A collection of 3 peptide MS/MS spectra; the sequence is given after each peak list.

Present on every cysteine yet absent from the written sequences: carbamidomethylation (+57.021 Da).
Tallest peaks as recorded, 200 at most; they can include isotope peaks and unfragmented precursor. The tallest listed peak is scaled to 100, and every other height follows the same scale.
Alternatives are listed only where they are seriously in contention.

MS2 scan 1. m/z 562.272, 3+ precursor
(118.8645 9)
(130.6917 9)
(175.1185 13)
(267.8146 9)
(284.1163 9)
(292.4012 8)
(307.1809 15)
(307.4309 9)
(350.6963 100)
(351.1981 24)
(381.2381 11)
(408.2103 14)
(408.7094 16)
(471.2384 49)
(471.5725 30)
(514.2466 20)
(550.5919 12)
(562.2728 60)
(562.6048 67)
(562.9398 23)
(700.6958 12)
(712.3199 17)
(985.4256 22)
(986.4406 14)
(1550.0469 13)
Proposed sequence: GTDVREPDDSPQGRR [highly likely, 90%]
PTMs: none | Molecular formula: C66H109N25O27 | Backbone bonds with an ion: 6 of 14 | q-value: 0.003 | Protein: C-type mannose receptor 2 (MRC2, Q9UBG0) | Location: 813-827 | Species: Homo sapiens
Fragment annotation: y1 at 175.12; y5(2+) at 307.18; y6(2+) at 350.70; y6(2+)+i at 351.20; y7(2+) at 408.21; y12(3+) at 471.24; y12(3+)+i at 471.57; y9(2+) at 514.25; parent(3+) at 562.27; parent(3+)+i at 562.60; parent(3+)+2i at 562.94; b9 at 985.43

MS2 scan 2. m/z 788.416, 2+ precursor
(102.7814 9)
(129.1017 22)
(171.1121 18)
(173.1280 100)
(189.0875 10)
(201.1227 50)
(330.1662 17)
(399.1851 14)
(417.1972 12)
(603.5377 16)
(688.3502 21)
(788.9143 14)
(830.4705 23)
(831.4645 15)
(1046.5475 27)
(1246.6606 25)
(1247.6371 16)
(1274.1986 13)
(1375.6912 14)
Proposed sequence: TVESITDIRADIDK [highly likely, 90%]
PTMs: none | Molecular formula: C66H114N18O26 | Backbone bonds with an ion: 5 of 13 | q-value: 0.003 | Protein: Lysosome-associated membrane glycoprotein 1 (LAMP1, P11279) | Location: 138-151 | Species: Homo sapiens
Fragment annotation: y1-18 at 129.10; a2 at 173.13; b2 at 201.12; b3 at 330.17; b4-18 at 399.19; b4 at 417.20; y12(2+) at 688.35; y7 at 830.47; y9 at 1046.55; y11 at 1246.66; y12 at 1375.69

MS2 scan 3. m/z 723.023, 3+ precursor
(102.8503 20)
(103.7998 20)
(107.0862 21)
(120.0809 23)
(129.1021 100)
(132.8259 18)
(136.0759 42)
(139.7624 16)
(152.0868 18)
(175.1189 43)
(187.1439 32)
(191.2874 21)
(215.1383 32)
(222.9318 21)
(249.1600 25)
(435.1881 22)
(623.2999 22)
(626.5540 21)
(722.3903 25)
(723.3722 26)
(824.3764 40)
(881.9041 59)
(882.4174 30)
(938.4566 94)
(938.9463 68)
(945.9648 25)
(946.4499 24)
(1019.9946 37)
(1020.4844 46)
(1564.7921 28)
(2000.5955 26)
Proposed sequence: KYIAAQGPRDETVDDFWR [highly likely, 90%]
PTMs: none | Molecular formula: C97H143N27O30 | Backbone bonds with an ion: 5 of 17 | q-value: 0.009 | Protein: Receptor-type tyrosine-protein phosphatase C (PTPRC, P08575) | Location: 721-738 | Species: Homo sapiens
Fragment annotation: immonium F at 120.08; immonium Y at 136.08; y1 at 175.12; y4 at 623.30; y15(2+) at 881.90; y16(2+) at 938.46; y17(2+) at 1019.99

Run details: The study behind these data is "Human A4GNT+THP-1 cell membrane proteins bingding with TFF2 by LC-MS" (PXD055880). Sample from Homo sapiens. The study sought membrane proteins of THP-1 cells that bind TFF2, comparing control cells with cells expressing A4GNT. Cells were incubated with Flag-tagged TFF2, and bound proteins were pulled down with Flag beads and separated by SDS-PAGE. A differential silver-stained band was excised and identified by LC-MS. Co-immunoprecipitation with Flag beads after TFF2-3xFlag incubation; SDS-PAGE, silver staining, band excision, destaining, in-gel enzymatic digestion, desalting; capillary HPLC and Q Exactive HF analysis. Sample details: strain: THP-1; treatment: pull-down with TFF2-3xFlag bait; extract: Flag co-immunoprecipitation, excised SDS-PAGE band. The digestion used trypsin. MS/MS on Q Exactive HF, fragmentation by HCD.